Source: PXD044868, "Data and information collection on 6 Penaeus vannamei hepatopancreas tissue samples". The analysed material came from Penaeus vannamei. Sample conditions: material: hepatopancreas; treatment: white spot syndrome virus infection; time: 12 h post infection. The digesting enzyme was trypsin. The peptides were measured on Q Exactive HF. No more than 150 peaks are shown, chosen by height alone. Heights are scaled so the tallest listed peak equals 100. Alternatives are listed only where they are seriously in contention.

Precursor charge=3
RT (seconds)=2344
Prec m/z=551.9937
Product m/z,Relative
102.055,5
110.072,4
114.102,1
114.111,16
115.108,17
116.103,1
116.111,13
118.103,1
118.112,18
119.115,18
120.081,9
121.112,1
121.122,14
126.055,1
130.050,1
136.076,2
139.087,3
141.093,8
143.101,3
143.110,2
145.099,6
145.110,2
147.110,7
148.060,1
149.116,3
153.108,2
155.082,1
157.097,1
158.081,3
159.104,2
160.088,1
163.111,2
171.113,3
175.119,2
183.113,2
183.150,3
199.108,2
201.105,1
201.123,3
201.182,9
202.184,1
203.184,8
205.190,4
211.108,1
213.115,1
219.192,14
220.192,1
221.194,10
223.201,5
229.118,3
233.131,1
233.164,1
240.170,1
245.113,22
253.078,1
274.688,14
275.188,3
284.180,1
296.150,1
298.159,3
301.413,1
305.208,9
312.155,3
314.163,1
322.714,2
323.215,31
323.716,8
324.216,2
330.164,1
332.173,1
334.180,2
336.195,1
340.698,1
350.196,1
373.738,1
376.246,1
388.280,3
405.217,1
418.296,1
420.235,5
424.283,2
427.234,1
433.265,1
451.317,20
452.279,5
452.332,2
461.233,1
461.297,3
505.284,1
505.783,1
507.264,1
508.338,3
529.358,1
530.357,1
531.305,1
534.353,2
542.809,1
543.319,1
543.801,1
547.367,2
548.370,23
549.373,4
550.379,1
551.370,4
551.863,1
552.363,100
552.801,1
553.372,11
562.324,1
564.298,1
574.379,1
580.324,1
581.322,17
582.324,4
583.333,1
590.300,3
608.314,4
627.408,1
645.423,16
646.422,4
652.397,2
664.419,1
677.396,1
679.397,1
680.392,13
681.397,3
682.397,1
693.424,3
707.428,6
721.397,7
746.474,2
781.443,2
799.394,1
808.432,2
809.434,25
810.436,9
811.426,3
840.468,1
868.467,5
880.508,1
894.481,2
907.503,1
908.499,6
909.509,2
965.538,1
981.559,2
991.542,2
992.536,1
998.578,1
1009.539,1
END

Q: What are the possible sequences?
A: (+304.21)-FEVEVTPPK(+304.21) (0.99)

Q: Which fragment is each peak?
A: 102.055 (immonium E), 114.102 (reporter ion), 114.111 (reporter ion), 115.108 (reporter ion), 116.103 (reporter ion), 116.111 (reporter ion), 118.103 (reporter ion), 118.112 (reporter ion), 119.115 (reporter ion), 121.112 (reporter ion), 121.122 (reporter ion), 171.113 (int(TP-CO)), 183.113 (int(VT-H2O)), 199.108 (int(TP)), 201.123 (int(VT)), 211.108 (int(EV-H2O)), 229.118 (int(EV)), 274.688 (y2^2), 275.188 (y2^2 13C), 312.155 (int(EVT-H2O)), 323.215 (y3^2), 323.716 (y3^2 13C), 324.216 (y3^2 13C2), 330.164 (int(EVT)), 373.738 (y4^2), 424.283 (a1), 451.317 (y1), 452.279 (b1), 530.357 (y2-H2O), 548.370 (y2), 549.373 (y2 13C), 550.379 (y2 13C2), 581.322 (b2), 582.324 (b2 13C), 627.408 (y3-H2O), 645.423 (y3), 646.422 (y3 13C), 652.397 (a3), 680.392 (b3), 681.397 (b3 13C), 682.397 (b3 13C2), 746.474 (y4), 781.443 (a4), 809.434 (b4), 810.436 (b4 13C), 880.508 (a5), 908.499 (b5), 909.509 (b5 13C), 981.559 (a6), 991.542 (b6-H2O), 1009.539 (b6)

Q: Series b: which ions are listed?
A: b1, b2, b3, b4, b5 and b6.

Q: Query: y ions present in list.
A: y1, y2, y3 and y4.

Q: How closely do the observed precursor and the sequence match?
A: Expected m/z 551.9939; deviation -0.4 ppm.